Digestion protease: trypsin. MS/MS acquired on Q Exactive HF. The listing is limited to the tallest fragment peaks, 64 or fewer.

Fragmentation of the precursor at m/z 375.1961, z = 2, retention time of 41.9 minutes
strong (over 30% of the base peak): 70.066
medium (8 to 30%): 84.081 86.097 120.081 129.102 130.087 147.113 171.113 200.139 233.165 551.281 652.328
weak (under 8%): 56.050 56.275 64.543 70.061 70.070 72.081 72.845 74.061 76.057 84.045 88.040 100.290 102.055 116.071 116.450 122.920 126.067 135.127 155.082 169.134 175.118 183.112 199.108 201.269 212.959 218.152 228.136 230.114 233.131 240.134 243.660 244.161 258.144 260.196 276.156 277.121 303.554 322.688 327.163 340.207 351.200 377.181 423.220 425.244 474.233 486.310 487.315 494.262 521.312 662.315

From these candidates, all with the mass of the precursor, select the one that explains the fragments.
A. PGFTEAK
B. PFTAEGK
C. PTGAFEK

C (PTGAFEK). Ion matches (b and y): 4 for A, 2 for B and 9 for C.

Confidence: 0.99
Peak labels: imm(P) at 70.07, imm(T) at 74.06, imm(E-H2O) at 84.05, imm(K-NH3) at 84.08, imm(E) at 102.06, imm(F) at 120.08, y1-H2O at 129.10, y1-NH3 at 130.09, y1 at 147.11, a2 at 171.11, b2 at 199.11, a3 at 228.14, int TGA at 230.11, y2-H2O at 258.14, y2 at 276.16, b4 at 327.16, int TGAF at 377.18, y3 at 423.22, b5 at 474.23, y4 at 494.26, y5 at 551.28, y6 at 652.33